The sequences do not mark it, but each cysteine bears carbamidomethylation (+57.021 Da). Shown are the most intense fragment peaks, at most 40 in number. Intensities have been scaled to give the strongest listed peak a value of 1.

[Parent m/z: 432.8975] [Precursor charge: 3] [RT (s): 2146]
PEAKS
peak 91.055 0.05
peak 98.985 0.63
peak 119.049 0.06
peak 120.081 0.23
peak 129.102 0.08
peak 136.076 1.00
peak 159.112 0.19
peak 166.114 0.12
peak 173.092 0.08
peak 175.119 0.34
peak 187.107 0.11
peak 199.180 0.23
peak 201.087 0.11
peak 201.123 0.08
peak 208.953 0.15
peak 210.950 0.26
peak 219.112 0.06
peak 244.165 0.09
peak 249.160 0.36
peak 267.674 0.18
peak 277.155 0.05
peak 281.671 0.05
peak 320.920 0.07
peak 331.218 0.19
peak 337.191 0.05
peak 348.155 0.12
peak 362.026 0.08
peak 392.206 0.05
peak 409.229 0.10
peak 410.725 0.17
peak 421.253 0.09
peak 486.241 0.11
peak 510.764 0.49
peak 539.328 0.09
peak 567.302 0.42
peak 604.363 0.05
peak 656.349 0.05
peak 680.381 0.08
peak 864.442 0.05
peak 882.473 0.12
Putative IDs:
  YLAEFAVGDRR (confidence 0.90)
Theoretical neutral mass: 1295.6622 Da
Precursor error: +6.5 ppm
Explained intensity: 57%
Bonds covered: 6 of 10
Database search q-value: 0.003
Protein match: 14-3-3 domain-containing protein (ASPBRDRAFT_123840, A0A1L9UM95)
Protein positions: 130-140
Organism: Aspergillus brasiliensis
Neutral mass: 1295.671 Da
Peak annotations:
m/z 175.119: y(1)
m/z 331.218: y(2)
m/z 166.114: y(2)++
m/z 337.191: y(6)++
m/z 410.725: y(7)++
m/z 510.764: y(9)++
m/z 567.302: y(10)++
m/z 277.155: b(2)
m/z 486.241: y(4)-NH3
m/z 656.349: y(6)-NH3
m/z 249.160: a(2)
m/z 173.092: AE-CO internal
m/z 201.087: AE internal
m/z 219.112: FA internal
m/z 348.155: AEF internal
m/z 120.081: F immonium
m/z 136.076: Y immonium

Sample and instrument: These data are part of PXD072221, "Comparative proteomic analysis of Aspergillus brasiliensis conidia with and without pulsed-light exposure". Origin (species): Aspergillus brasiliensis CBS 101740. The proteins had been digested by trypsin. The spectra were recorded on Q Exactive HF.